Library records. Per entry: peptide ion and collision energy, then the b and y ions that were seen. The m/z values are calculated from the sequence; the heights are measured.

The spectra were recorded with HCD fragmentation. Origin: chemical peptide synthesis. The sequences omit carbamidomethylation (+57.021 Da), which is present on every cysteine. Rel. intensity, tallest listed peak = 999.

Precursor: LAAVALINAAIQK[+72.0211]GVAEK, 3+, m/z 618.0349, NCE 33
147.11 -- 276 [y1]
185.13 -- 946 [b2]
256.17 -- 687 [b3]
276.16 -- 202 [y2]
347.19 -- 557 [y3]
355.23 -- 345 [b4]
416.23 -- 56 [y7++]
426.27 -- 488 [b5]
446.26 -- 77 [y4]
472.77 -- 63 [y8++]
503.28 -- 999 [y5]
539.36 -- 627 [b6]
652.44 -- 131 [b7]
703.40 -- 902 [y6]
749.44 -- 73 [y14++]
766.48 -- 181 [b8]
831.46 -- 785 [y7]
837.52 -- 248 [b9]
908.56 -- 92 [b10]
944.54 -- 888 [y8]
1015.58 -- 554 [y9]
1086.62 -- 292 [y10]
1200.66 -- 434 [y11]
1313.74 -- 92 [y12]

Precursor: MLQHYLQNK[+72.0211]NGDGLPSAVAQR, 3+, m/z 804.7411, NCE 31
175.12 -- 167 [y1]
245.13 -- 27 [b2]
303.18 -- 17 [y2]
364.71 -- 248 [y7++]
373.19 -- 23 [b3]
374.21 -- 95 [y3]
457.73 -- 5 [b7++]
473.28 -- 38 [y4]
510.25 -- 31 [b4]
514.75 -- 4 [b8++]
544.32 -- 72 [y5]
614.81 -- 44 [b9++]
631.35 -- 120 [y6]
671.83 -- 1 [b10++]
673.31 -- 94 [b5]
692.86 -- 3 [y13++]
700.34 -- 28 [b11++]
728.40 -- 999 [y7]
749.88 -- 27 [y14++]
786.40 -- 95 [b6]
841.49 -- 34 [y8]
842.91 -- 3 [b14++]
891.44 -- 1 [b15++]
898.51 -- 96 [y9]
914.46 -- 85 [b7]
1013.54 -- 37 [y10]
1020.52 -- 16 [y18++]
1028.50 -- 70 [b8]
1070.56 -- 94 [y11]
1084.55 -- 1 [y19++]
1184.60 -- 53 [y12]
1228.61 -- 46 [b9]
1342.66 -- 2 [b10]
1384.72 -- 1 [y13]
1514.71 -- 5 [b12]
1571.73 -- 5 [b13]
1684.81 -- 7 [b14]

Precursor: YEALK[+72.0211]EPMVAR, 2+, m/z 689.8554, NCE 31
175.12 -- 231 [y1]
246.16 -- 111 [y2]
287.16 -- 72 [y5++]
293.11 -- 713 [b2]
364.15 -- 642 [b3]
451.74 -- 64 [y7++]
476.26 -- 95 [y4]
508.28 -- 97 [y8++]
567.28 -- 6 [b9++]
573.32 -- 999 [y5]
602.80 -- 8 [b10++]
677.35 -- 27 [b5]
702.36 -- 568 [y6]
806.39 -- 2 [b6]
902.48 -- 635 [y7]
1015.56 -- 319 [y8]
1086.60 -- 592 [y9]
1133.55 -- 40 [b9]
1215.64 -- 30 [y10]

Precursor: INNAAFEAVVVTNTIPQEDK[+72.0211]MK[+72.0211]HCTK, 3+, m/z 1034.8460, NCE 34
147.11 -- 532 [y1]
228.13 -- 999 [b2]
342.18 -- 612 [b3]
413.21 -- 503 [b4]
484.25 -- 232 [b5]
829.90 -- 308 [y12++]